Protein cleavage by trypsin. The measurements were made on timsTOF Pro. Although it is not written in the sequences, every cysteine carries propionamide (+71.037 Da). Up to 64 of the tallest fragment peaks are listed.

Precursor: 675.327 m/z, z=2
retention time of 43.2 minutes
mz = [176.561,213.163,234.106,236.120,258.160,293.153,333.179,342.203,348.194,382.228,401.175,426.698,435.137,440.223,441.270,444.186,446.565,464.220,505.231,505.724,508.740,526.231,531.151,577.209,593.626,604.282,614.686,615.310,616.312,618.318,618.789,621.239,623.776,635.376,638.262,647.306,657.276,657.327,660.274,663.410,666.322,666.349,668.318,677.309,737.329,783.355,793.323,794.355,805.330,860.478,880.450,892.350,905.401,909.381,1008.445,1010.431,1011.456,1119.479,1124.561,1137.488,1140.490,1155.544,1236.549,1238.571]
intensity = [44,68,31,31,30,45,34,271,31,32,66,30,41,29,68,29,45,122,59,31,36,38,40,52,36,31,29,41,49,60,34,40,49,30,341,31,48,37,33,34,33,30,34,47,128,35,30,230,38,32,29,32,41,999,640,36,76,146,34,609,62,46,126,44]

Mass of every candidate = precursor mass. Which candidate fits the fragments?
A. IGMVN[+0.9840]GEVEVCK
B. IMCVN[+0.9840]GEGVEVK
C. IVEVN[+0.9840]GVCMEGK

Selected: C, IVEVN[+0.9840]GVCMEGK.

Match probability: 99%
Peaks accounted for: y3 = 333.179, y4 = 464.220, y5 = 638.262, y6 = 737.329, y7 = 794.355, y8 = 909.381, y9 = 1008.445, y10 = 1137.488, y11 = 1236.549, y11^2 = 618.789, b2 = 213.163, b3 = 342.203, b4 = 441.270, y5-NH3 = 621.239, y8-NH3 = 892.350, y10-H2O = 1119.479, parent-H2O^2 = 666.322, internal CME = 435.137